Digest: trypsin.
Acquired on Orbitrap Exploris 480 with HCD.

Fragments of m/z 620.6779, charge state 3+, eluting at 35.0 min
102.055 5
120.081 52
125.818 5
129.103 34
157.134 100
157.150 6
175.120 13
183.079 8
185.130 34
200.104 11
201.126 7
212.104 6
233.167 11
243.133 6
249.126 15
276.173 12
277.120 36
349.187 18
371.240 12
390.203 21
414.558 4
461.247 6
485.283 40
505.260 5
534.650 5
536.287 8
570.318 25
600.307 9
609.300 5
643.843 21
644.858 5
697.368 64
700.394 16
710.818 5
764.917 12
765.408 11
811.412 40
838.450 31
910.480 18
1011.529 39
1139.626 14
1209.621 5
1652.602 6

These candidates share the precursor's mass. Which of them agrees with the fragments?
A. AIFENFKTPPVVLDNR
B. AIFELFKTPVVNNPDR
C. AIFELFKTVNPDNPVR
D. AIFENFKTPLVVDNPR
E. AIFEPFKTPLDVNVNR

AIFELFKTVNPDNPVR, choice C.

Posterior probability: 0.99
Ions assigned:
175.120  y(1)+
371.240  y(3)+
485.283  y(4)+
697.368  y(6)+
349.187  y(6)++
811.412  y(7)+
910.480  y(8)+
1011.529  y(9)+
1139.626  y(10)+
570.318  y(10)++
700.394  y(12)++
764.917  y(13)++
838.450  y(14)++
185.130  b(2)+
461.247  b(4)+
157.134  a(2)+
201.126  int TV
212.104  int NP
243.133  int EL
249.126  int FE-CO
276.173  int FK
277.120  int FE
390.203  int IFE
102.055  imm. E
120.081  imm. F